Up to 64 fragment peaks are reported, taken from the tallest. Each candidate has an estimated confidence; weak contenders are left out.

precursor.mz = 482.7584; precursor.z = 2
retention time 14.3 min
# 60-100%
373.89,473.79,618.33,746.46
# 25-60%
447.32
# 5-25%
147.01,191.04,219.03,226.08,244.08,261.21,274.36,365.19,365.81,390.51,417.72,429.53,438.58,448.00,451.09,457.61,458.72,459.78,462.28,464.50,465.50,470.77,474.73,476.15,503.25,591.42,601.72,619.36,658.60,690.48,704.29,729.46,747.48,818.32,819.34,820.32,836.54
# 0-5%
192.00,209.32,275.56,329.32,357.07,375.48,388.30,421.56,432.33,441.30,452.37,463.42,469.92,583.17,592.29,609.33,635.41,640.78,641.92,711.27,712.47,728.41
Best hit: AFKDELNK
Certainty: 0.99
Other possibilities: none
Formula: C43H69N11O14
Calculated monoisotopic mass: 963.5025 Da
Mass error: -0.3 ppm
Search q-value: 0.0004
From protein: HU family DNA-binding protein (CPZ25_009200, A0A4P9C9X5)
Protein positions: 84-91
Residues the ladder does not order: none
Explained peaks:
y6^2 373.89
y5 618.33
y6 746.46
parent-H2O^2 473.79
y7^2 447.32
b4 462.28
b6 704.29
y4 503.25
y6+i 747.48
a2 191.04
y5+i 619.36
b7 818.32
y6-NH3 729.46
y2 261.21
y1 147.01
b5 591.42
y2-NH3 244.08
b2 219.03
y6-H2O 728.41
b4+i 463.42
b5+i 592.29

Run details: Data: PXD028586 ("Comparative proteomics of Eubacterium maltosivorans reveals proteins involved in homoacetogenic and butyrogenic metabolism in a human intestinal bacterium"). In terms of species, the sample is from Eubacterium maltosivorans. Sample details: material: cells; time: late exponential phase. Digestion: trypsin. The instrument was LTQ Orbitrap, and the fragmentation method was CID. Fragment tolerance: 0.5 m/z.